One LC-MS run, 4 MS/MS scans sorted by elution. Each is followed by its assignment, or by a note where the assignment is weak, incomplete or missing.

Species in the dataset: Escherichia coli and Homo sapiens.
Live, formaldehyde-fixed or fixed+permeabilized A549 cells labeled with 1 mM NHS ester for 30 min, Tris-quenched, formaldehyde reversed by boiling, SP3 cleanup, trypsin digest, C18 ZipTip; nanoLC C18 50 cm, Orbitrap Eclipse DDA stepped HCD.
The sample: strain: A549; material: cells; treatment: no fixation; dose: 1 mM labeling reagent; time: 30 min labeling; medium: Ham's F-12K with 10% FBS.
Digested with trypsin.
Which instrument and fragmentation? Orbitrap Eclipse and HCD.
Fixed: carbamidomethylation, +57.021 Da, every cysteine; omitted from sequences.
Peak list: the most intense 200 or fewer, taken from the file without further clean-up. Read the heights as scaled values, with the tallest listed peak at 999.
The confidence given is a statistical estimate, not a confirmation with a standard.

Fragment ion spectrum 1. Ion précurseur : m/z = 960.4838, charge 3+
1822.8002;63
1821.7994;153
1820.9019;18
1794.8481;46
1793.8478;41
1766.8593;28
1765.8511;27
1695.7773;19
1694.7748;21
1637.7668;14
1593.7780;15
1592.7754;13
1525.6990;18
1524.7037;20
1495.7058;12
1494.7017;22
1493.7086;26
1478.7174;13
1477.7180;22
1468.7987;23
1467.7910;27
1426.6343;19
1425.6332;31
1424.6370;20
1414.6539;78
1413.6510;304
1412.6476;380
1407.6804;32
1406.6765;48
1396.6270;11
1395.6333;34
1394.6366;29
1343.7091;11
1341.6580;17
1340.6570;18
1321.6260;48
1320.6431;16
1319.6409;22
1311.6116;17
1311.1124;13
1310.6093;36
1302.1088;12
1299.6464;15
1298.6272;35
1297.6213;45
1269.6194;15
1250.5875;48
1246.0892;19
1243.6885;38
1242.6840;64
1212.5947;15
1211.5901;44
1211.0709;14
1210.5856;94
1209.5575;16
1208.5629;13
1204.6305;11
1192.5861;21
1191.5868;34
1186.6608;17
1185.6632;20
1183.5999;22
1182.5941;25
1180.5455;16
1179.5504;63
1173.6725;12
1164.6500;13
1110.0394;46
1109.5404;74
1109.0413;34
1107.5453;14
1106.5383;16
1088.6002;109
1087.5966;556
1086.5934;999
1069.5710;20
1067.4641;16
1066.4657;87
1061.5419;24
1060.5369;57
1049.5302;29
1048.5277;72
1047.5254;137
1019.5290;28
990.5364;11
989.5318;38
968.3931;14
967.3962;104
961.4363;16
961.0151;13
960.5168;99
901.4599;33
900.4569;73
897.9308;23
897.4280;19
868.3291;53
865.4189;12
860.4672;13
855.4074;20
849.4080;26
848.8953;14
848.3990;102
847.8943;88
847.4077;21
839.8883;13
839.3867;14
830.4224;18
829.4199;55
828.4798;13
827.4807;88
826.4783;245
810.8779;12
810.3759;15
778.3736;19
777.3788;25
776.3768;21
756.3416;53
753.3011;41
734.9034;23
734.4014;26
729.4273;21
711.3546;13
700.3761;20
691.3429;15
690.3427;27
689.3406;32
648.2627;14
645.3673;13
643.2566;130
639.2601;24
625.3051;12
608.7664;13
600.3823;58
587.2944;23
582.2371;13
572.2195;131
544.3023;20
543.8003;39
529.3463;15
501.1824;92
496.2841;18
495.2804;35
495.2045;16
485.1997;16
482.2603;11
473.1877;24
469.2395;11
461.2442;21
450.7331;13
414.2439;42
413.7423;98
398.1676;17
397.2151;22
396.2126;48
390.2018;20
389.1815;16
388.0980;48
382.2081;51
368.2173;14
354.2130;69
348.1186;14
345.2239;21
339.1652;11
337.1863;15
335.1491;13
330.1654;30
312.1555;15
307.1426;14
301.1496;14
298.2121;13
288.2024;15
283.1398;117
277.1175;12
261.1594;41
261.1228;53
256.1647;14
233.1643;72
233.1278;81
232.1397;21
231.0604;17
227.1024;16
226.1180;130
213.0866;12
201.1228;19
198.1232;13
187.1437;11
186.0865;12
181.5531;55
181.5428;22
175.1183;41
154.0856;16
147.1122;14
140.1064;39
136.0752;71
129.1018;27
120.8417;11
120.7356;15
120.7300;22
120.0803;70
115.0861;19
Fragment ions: 175.12: y1 +R | 232.14: y2 +G | 345.22: y3 +I | 529.35: y4 +K(+56.03) | 600.38: y5 +A | 729.43: y6 +E | 826.48: y7 +P | 413.74: y7^2 | 989.53: y8 +Y | 1086.59: y9 +P | 543.80: y9^2 | 1185.66: y10 +V | 1242.68: y11 +G | 1467.79: y13 +PQ | 734.40: y13^2 | 587.29: b5 | 700.38: b6 +L | 829.42: b7 +E | 900.46: b8 +A | 450.73: b8^2 | 1047.53: b9 +F | 1210.59: b10 +Y | 1297.62: b11 +S | 1412.65: b12 +D | 1637.77: b14 +PQ | 1694.77: b15 +G | 847.89: b15^2 | 1793.85: b16 +V | 897.43: b16^2 | 1069.57: y9-17 | 1394.64: b12-18 | 1395.63: b12-17 | 810.38: b14-18^2 | 839.39: b15-17^2 | 1019.53: a9 | 1182.59: a10 | 1269.62: a11 | 1765.85: a16 | 186.09: internal QG | 198.12: internal PQ-28 | 213.09: internal DP | 226.12: internal PQ | 227.10: internal PE | 233.13: internal PY-28 | 256.16: internal AK(+56.03) | 261.12: internal PY | 277.12: internal FE | 283.14: internal PQG | 298.21: internal K(+56.03)I | 382.21: internal PQGV | 390.20: internal FEL | 398.17: internal FYS | 482.26: internal PEAK(+56.03) | 120.08: imm F | 136.08: imm Y | 414.24: y7^2 M+1 | 544.30: y9^2 M+1 | 734.90: y13^2 M+1 | 810.88: b14-18^2 M+1 | 827.48: y7 M+1 | 828.48: y7 M+2 | 830.42: b7 M+1 | 839.89: b15-17^2 M+1 | 848.40: b15^2 M+1 | 848.90: b15^2 M+2 | 897.93: b16^2 M+1 | 901.46: b8 M+1 | 990.54: y8 M+1 | 1048.53: b9 M+1 | 1049.53: b9 M+2 | 1087.60: y9 M+1 | 1088.60: y9 M+2 | 1183.60: a10 M+1 | 1186.66: y10 M+1 | 1211.59: b10 M+1 | 1212.59: b10 M+2 | 1243.69: y11 M+1 | 1298.63: b11 M+1 | 1396.63: b12-17 M+1 | 1413.65: b12 M+1 | 1414.65: b12 M+2 | 1468.80: y13 M+1 | 1695.78: b15 M+1 | 1766.86: a16 M+1 | 1794.85: b16 M+1
Top candidate: RGPFELEAFYSDPQGVPYPEAK(+56.03)IGR [90%]
PTMs: propionylation on K22; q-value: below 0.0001

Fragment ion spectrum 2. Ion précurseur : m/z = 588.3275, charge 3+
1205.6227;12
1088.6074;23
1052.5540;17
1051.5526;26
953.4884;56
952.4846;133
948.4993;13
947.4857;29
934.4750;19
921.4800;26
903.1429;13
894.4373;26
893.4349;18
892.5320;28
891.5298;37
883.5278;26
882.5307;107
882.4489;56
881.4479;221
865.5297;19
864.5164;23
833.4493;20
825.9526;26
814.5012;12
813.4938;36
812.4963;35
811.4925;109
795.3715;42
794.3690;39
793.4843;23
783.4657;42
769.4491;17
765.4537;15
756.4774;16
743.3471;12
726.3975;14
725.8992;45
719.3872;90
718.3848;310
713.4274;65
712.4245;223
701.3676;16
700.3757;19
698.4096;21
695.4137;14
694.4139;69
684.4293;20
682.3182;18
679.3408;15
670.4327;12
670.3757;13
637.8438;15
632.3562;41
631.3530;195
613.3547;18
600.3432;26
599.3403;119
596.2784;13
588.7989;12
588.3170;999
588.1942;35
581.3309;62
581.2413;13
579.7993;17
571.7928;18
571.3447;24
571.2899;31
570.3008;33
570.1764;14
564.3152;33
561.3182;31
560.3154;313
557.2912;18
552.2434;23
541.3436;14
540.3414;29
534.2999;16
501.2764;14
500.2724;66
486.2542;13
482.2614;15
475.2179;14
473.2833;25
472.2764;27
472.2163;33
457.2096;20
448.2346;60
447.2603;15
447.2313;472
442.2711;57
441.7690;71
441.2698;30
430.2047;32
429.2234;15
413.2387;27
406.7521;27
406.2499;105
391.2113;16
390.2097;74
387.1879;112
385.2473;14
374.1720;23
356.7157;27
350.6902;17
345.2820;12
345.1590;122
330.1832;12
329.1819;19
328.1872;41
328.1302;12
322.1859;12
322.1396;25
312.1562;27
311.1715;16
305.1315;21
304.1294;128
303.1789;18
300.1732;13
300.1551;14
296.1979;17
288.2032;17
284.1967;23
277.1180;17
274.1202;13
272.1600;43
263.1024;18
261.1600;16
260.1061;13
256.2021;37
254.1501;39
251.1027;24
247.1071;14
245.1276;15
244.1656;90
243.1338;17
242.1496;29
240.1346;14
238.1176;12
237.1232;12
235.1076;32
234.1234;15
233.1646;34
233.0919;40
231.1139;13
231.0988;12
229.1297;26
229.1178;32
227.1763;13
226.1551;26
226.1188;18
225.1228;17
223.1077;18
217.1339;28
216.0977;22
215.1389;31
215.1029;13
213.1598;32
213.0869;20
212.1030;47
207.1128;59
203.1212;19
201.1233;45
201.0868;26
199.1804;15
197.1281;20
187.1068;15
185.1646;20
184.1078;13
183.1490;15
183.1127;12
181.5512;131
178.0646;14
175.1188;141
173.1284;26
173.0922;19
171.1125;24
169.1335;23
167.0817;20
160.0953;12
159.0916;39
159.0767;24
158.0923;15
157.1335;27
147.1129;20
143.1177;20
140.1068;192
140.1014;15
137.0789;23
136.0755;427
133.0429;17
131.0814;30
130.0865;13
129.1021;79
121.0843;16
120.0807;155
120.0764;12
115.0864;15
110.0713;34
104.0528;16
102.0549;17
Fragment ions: 175.12: y1 +R | 303.18: y2 +Q | 390.21: y3 +S | 447.23: y4 +G | 560.32: y5 +L | 631.35: y6 +A | 718.38: y7 +S | 881.45: y8 +Y | 952.48: y9 +A | 1051.55: y10 +V | 272.16: b2 +SK(+56.03) | 387.19: b3 +D | 500.27: b4 +I | 599.34: b5 +V | 300.17: b5^2 | 712.42: b6 +L | 356.72: b6^2 | 811.49: b7 +V | 406.25: b7^2 | 882.53: b8 +A | 441.77: b8^2 | 158.09: y1-17 | 429.22: y4-18 | 430.20: y4-17 | 700.38: y7-18 | 350.69: y7-18^2 | 934.48: y9-18 | 254.15: b2-18 | 482.26: b4-18 | 581.33: b5-18 | 694.41: b6-18 | 793.48: b7-18 | 864.52: b8-18 | 244.17: a2 | 472.28: a4 | 571.34: a5 | 684.43: a6 | 131.08: internal SA-28 | 143.12: internal VA-28 | 159.08: internal SA | 171.11: internal VA | 185.16: internal IV-28 | 201.12: internal DI-28 | 207.11: internal AY-28 | 213.16: internal IV | 216.10: internal SQ | 223.11: internal YS-28 | 229.12: internal DI | 233.09: internal YS-18 | 235.11: internal AY | 242.15: internal ALG | 251.10: internal YS | 284.20: internal LVA | 300.16: internal K(+56.03)D | 304.13: internal AYS-18 | 322.14: internal AYS | 328.19: internal DIV | 329.18: internal SALG | 413.24: internal K(+56.03)DI | 441.27: internal DIVL | 447.26: internal LVAY | 136.08: imm Y | 137.08: imm Y M+1 | 305.13: internal AYS-18 M+1 | 391.21: y3 M+1 | 406.75: b7^2 M+1 | 442.27: b8^2 M+1 | 448.23: y4 M+1 | 501.28: b4 M+1 | 561.32: y5 M+1 | 600.34: b5 M+1 | 632.36: y6 M+1 | 695.41: b6-18 M+1 | 713.43: b6 M+1 | 719.39: y7 M+1 | 812.50: b7 M+1 | 813.49: b7 M+2 | 814.50: b7 M+3 | 882.45: y8 M+1 | 883.53: b8 M+1 | 953.49: y9 M+1 | 1052.55: y10 M+1
Top candidate: SK(+56.03)DIVLVAYSALGSQR [80%]

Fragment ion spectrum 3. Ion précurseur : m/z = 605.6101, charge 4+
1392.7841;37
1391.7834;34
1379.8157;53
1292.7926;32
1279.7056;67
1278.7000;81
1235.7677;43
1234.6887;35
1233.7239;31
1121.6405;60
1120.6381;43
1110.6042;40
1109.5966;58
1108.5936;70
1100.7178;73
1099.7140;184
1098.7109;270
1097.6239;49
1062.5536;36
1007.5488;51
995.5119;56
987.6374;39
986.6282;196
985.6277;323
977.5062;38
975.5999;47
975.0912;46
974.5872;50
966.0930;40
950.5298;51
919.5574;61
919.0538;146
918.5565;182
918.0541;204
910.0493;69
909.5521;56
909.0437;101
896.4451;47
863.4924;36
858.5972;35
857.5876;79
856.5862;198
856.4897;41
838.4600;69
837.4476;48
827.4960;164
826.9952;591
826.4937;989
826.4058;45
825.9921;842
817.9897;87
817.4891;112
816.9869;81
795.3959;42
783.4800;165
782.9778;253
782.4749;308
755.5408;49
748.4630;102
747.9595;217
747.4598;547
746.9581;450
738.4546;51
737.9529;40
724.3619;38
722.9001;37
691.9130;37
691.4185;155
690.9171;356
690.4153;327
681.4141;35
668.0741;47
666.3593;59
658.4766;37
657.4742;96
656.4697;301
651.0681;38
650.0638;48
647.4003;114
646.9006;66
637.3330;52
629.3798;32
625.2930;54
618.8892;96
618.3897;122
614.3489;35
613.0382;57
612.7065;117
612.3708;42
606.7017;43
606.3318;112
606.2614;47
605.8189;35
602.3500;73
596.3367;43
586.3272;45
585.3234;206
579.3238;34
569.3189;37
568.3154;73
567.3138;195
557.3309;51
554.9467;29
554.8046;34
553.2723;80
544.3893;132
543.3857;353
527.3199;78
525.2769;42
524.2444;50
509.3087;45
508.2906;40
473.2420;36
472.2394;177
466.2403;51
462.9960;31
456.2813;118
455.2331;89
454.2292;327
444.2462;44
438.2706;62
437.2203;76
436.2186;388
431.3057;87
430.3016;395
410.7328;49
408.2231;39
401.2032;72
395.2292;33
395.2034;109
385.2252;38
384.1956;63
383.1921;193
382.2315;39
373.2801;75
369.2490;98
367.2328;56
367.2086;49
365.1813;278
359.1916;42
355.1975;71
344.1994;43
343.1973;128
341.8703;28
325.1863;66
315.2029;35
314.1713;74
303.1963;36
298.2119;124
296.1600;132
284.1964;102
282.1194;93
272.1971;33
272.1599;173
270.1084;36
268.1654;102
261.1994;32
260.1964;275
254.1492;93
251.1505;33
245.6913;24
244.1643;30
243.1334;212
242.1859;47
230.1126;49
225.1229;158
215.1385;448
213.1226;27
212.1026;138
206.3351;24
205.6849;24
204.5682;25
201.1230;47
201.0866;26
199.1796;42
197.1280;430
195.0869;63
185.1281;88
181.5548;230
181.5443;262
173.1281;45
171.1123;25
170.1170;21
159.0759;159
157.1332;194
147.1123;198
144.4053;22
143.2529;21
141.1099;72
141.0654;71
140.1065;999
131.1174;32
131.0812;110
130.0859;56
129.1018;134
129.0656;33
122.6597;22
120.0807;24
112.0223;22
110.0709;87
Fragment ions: 147.11: y1 +K | 260.20: y2 +L | 373.28: y3 +L | 430.30: y4 +G | 543.39: y5 +L | 272.20: y5^2 | 656.47: y6 +I | 755.54: y7 +V | 856.59: y8 +T | 985.63: y9 +E | 1098.71: y10 +L | 1235.77: y11 +H | 618.39: y11^2 | 1292.79: y12 +G | 646.90: y12^2 | 1379.82: y13 +S | 690.42: y13^2 | 746.96: y14^2 +L | 782.47: y15^2 +A | 825.99: y16^2 +S | 918.05: y17^2 +K(+56.03) | 612.37: y17^3 | 974.59: y18^2 +L | 650.06: y18^3 | 527.32: y20^4 +SA | 243.13: b2 +EL | 314.17: b3 +A | 401.20: b4 +S | 472.24: b5 +A | 585.32: b6 +L | 385.23: b7^2 +K(+56.03) | 129.10: y1-18 | 130.09: y1-17 | 242.19: y2-18 | 681.41: y13-18^2 | 737.95: y14-18^2 | 816.99: y16-18^2 | 909.04: y17-18^2 | 225.12: b2-18 | 296.16: b3-18 | 383.19: b4-18 | 454.23: b5-18 | 567.31: b6-18 | 838.46: b8-18 | 215.14: a2 | 444.25: a5 | 557.33: a6 | 131.08: internal AS-28 | 141.07: internal AS-18 | 157.13: internal LA-28 | 159.08: internal AS | 171.11: internal LG | 173.13: internal LS-28 | 185.13: internal LA | 195.09: internal GH | 201.12: internal LS | 212.10: internal ASA-18 | 230.11: internal ASA | 244.16: internal K(+56.03)S-28 | 251.15: internal HL | 254.15: internal K(+56.03)S-18 | 272.16: internal K(+56.03)S | 282.12: internal SGH | 284.20: internal ILG | 298.21: internal LK(+56.03) | 325.19: internal K(+56.03)SA-18 | 343.20: internal K(+56.03)SA | 359.19: internal SALS | 369.25: internal ALK(+56.03) | 395.20: internal LSGH | 456.28: internal SALK(+56.03) | 110.07: imm H | 261.20: y2 M+1 | 344.20: internal K(+56.03)SA M+1 | 384.20: b4-18 M+1 | 431.31: y4 M+1 | 455.23: b5-18 M+1 | 473.24: b5 M+1 | 544.39: y5 M+1 | 568.32: b6-18 M+1 | 569.32: b6-18 M+2 | 586.33: b6 M+1 | 618.89: y11^2 M+1 | 657.47: y6 M+1 | 658.48: y6 M+2 | 690.92: y13^2 M+1 | 691.42: y13^2 M+2 | 738.45: y14-18^2 M+1 | 747.46: y14^2 M+1 | 747.96: y14^2 M+2 | 748.46: y14^2 M+3 | 782.98: y15^2 M+1 | 783.48: y15^2 M+2 | 817.49: y16-18^2 M+1 | 817.99: y16-18^2 M+2 | 826.49: y16^2 M+1 | 827.00: y16^2 M+2 | 827.50: y16^2 M+3 | 857.59: y8 M+1 | 858.60: y8 M+2 | 909.55: y17-18^2 M+1 | 910.05: y17-18^2 M+2 | 918.56: y17^2 M+1 | 919.05: y17^2 M+2 | 919.56: y17^2 M+3 | 975.09: y18^2 M+1 | 975.60: y18^2 M+2 | 986.63: y9 M+1 | 987.64: y9 M+2 | 1099.71: y10 M+1 | 1100.72: y10 M+2
Top candidate: ELASALK(+56.03)SALSGHLETVILGLLK [90%]
PTMs: propionylation on K7; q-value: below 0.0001

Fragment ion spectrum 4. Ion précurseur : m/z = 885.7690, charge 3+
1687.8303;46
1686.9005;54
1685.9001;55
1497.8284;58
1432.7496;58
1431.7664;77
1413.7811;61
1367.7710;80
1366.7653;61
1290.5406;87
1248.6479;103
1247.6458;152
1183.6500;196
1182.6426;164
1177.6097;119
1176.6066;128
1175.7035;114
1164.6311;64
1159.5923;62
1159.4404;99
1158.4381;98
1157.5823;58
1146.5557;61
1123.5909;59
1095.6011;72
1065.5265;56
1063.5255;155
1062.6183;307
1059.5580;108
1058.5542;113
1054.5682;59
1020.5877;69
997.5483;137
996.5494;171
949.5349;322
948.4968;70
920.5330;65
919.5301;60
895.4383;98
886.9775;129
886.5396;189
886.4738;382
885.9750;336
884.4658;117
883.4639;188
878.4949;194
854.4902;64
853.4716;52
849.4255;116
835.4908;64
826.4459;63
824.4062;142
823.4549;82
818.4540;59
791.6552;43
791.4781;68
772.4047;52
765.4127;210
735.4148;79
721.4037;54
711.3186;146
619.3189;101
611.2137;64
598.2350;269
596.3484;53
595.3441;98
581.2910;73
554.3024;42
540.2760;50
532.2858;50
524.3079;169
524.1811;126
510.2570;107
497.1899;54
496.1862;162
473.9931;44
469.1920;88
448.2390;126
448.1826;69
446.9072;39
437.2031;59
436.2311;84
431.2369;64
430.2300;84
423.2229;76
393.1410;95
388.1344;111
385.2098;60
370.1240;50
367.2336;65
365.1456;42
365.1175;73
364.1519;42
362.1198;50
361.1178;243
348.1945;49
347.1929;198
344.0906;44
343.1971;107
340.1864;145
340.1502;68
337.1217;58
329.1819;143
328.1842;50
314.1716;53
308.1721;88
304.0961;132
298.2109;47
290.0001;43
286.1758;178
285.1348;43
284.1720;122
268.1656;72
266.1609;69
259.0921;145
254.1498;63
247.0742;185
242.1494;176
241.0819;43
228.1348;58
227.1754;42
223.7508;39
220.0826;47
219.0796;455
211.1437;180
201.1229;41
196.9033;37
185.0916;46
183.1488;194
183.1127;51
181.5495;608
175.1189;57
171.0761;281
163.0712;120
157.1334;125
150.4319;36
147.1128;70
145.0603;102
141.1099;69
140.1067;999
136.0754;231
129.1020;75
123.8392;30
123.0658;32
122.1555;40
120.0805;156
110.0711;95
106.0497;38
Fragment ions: 106.05: y1 +S | 163.07: y2 +G | 347.19: y3 +K(+56.03) | 448.24: y4 +T | 826.45: y7 +HLQ | 883.46: y8 +G | 996.55: y9 +I | 1182.64: y11 +SV | 1366.77: y12 +K(+56.03) | 1176.61: y21^2 | 247.07: b2 +DM | 304.10: b3 +G | 361.12: b4 +G | 524.18: b5 +Y | 611.21: b6 +S | 145.06: y2-18 | 329.18: y3-18 | 430.23: y4-18 | 1164.63: y11-18 | 1158.44: b11-18 | 1146.56: b21-17^2 | 219.08: a2 | 496.19: a5 | 308.17: internal IGH | 343.20: internal LQT | 364.15: internal TDF | 365.15: internal GGYS | 436.23: internal GHLQ | 110.07: imm H | 120.08: imm F | 136.08: imm Y | 220.08: a2 M+1 | 348.19: y3 M+1 | 362.12: b4 M+1 | 497.19: a5 M+1 | 884.47: y8 M+1 | 997.55: y9 M+1 | 1159.44: b11-18 M+1 | 1183.65: y11 M+1 | 1367.77: y12 M+1
Top candidate: DMGGYSTTTDFIK(+56.03)SVIGHLQTK(+56.03)GS [90%]
PTMs: propionylation on K13 and propionylation on K22; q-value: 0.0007